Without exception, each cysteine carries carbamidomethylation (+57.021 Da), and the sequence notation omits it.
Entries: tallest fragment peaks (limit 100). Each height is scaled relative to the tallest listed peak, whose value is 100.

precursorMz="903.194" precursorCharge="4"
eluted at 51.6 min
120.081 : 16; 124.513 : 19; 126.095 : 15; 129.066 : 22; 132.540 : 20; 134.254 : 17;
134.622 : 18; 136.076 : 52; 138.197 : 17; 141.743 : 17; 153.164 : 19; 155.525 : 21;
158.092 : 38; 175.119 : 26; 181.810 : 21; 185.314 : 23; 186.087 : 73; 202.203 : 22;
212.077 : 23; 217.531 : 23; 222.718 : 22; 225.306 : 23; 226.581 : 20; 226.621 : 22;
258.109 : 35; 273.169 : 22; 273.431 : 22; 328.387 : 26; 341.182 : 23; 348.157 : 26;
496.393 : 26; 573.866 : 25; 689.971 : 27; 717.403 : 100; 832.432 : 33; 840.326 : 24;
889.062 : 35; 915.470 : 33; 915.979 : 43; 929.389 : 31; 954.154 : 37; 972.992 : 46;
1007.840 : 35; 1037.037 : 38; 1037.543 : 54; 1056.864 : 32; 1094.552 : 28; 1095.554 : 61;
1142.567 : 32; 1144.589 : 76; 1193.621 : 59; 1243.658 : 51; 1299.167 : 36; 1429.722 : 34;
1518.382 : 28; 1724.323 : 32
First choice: NAGAEFYDQEVVVDKDQLVTSRTPDDLPAFNR
Match confidence: 90%
Monoisotopic mass: 3608.7383 Da
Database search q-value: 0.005
Protein: Protein/nucleic acid deglycase 2 (yhbO, P45470)
Location: 133-164
Species: Escherichia coli
Observed mass: 3608.747 Da
Stretches of unproven order: N1-A2, G3-V11, Q17-D25, L27-N31
Interpreted peaks: 175.119 is y1+ | 717.403 is y6+ | 832.432 is y7+ | 915.470 is y16++ | 972.992 is y17++ | 1037.037 is y18++ | 1094.552 is y19++ | 1193.621 is y21++ | 186.087 is b2+ | 1299.167 is y23-NH3++ | 158.092 is a2+ | 258.109 is int(GAE) | 348.157 is int(AEF) | 120.081 is Imm-F | 136.076 is Imm-Y | 915.979 is y16++ M+1 | 1037.543 is y18++ M+1

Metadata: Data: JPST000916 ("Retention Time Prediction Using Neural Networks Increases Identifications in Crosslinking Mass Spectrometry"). The biological material was derived from Escherichia coli. The study develops a neural network (xiRT) to predict chromatographic retention times of crosslinked peptides and uses them to rescore crosslink identifications. Data come from a DSS-crosslinked E. coli lysate separated by SEC, SCX, hSAX and reversed-phase chromatography, and from a crosslinked Fanconi anaemia monoubiquitin ligase complex separated by SCX and reversed phase. Enzyme: trypsin. The experiment used Q Exactive as its mass spectrometer.